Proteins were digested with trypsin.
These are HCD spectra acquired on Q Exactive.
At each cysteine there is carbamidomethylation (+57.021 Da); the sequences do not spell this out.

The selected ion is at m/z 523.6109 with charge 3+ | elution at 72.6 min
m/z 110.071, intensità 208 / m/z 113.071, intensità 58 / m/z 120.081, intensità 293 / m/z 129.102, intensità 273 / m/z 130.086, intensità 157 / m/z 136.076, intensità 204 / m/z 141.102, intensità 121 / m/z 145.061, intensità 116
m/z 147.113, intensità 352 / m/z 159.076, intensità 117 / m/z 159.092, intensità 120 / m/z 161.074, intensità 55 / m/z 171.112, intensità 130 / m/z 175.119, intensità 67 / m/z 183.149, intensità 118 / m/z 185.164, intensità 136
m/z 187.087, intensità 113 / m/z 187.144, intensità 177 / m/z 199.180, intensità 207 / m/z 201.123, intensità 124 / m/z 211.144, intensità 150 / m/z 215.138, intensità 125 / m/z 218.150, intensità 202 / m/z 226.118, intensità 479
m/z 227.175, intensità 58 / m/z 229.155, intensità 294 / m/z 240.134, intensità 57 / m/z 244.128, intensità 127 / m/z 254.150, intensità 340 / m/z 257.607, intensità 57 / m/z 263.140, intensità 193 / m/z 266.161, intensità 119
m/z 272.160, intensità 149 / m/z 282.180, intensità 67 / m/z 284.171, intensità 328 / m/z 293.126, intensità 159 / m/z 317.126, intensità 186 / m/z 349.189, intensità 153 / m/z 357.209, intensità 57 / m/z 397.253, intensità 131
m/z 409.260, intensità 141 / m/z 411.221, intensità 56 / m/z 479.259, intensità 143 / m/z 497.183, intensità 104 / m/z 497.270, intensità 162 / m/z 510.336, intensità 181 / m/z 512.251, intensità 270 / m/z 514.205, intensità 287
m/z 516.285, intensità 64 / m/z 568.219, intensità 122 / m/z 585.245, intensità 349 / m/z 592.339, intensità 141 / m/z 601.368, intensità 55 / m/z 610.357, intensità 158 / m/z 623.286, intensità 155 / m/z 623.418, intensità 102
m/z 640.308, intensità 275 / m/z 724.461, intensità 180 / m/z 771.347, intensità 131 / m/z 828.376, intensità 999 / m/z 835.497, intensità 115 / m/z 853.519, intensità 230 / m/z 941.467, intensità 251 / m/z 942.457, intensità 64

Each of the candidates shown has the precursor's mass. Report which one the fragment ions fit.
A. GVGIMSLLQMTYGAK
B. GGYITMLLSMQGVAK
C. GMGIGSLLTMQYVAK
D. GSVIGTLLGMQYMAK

D; GSVIGTLLGMQYMAK. Tally of matched b and y ions: 2 for A, 3 for B, 2 for C and 11 for D.

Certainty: 99%
Assigned peaks:
- 129.102: y1-H2O
- 130.086: y1-NH3
- 136.076: immonium Y
- 145.061: b2
- 147.113: y1
- 201.123: y2-NH3
- 218.150: y2
- 226.118: b3-H2O
- 244.128: b3
- 254.150: int IGT-H2O
- 272.160: int IGT
- 317.126: int GMQ
- 349.189: y3
- 357.209: b4
- 497.270: b6-H2O
- 512.251: y4
- 610.357: b7-H2O
- 623.286: y5-NH3
- 640.308: y5
- 771.347: y6
- 828.376: y7
- 941.467: y8